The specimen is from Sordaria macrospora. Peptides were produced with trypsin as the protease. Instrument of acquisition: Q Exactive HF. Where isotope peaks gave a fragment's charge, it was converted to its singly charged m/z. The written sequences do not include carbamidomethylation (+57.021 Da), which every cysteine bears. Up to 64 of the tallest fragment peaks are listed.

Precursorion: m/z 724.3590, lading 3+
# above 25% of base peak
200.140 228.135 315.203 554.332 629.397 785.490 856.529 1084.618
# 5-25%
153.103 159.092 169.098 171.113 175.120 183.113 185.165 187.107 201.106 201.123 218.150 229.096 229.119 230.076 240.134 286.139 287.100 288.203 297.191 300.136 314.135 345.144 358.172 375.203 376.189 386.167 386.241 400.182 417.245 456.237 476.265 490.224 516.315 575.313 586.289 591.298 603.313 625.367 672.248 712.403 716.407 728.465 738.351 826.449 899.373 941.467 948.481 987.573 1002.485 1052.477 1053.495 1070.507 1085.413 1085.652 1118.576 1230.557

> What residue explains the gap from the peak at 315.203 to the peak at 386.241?
The gap amounts to 71.038; the matching residue is alanine (A) at residue mass 71.037.

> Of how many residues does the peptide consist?
Peptide length = 21 residues.

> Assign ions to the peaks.
218.150 y2 +AK, 315.203 y3 +P, 386.241 y4 +A, 554.332 y6 +PA, 625.367 y7 +A, 712.403 y8 +S, 826.449 y9 +N, 941.467 y10 +D, 1070.507 y11 +E, 228.135 b2 +NL, 375.203 b3 +F, 490.224 b4 +D, 603.313 b5 +L, 716.407 b6 +L, 1002.485 b9 +GND, 201.123 y2-NH3, 297.191 y3-H2O, 1053.495 y11-NH3, 358.172 b3-NH3, 586.289 b5-NH3, 200.140 a2, 169.098 int AP, 171.113 int LG, 229.119 int DL, 230.076 int ND, 240.134 int APA, 287.100 int GND, 376.189 int LFD, 386.167 int GNDV, 400.182 int LGND

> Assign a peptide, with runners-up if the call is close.
- NLFDLLGNDVEDNSAPAAPAK (0.99)